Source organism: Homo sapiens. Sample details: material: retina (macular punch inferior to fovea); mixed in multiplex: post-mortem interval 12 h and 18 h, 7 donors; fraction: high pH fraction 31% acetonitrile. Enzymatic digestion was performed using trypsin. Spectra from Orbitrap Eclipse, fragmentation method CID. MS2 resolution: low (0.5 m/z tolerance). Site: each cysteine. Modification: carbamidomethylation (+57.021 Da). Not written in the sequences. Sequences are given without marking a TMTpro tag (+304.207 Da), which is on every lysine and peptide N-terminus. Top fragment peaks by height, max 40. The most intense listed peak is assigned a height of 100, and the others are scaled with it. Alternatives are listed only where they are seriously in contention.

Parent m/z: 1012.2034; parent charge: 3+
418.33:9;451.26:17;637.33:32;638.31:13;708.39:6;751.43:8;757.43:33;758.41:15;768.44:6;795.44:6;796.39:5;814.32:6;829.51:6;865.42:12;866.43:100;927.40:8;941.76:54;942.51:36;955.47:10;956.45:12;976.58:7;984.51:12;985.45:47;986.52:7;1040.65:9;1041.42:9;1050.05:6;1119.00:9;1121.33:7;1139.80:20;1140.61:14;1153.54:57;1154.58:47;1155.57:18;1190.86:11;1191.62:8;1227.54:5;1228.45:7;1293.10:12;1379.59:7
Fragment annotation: [(1153.54, "b9"), (941.76, "y14 2+"), (1154.58, "b9 13C"), (757.43, "b5"), (637.33, "y2"), (1139.80, "y18 2+"), (451.26, "y1"), (758.41, "b5 13C"), (638.31, "y2 13C"), (1293.10, "b22 2+"), (984.51, "b17 2+"), (1190.86, "b21-H2O 2+"), (955.47, "y5"), (1040.65, "b18 2+ or b8"), (708.39, "y3"), (795.44, "y4")]
Ranked matches:
1. NAPGIPDALPQSPFDAALCSAWK, 90%
Formula: C125[13C]14H214N30[15N]4O39S
Monoisotopic mass: 3033.5879 Da
Precursor mass error: +0.1 ppm
Bond coverage: 8 of 22
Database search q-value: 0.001
Organism: Homo sapiens
Precursor neutral mass: 3033.588 Da
Residues the ladder does not order: N1-I5, P6-L9, P10-A17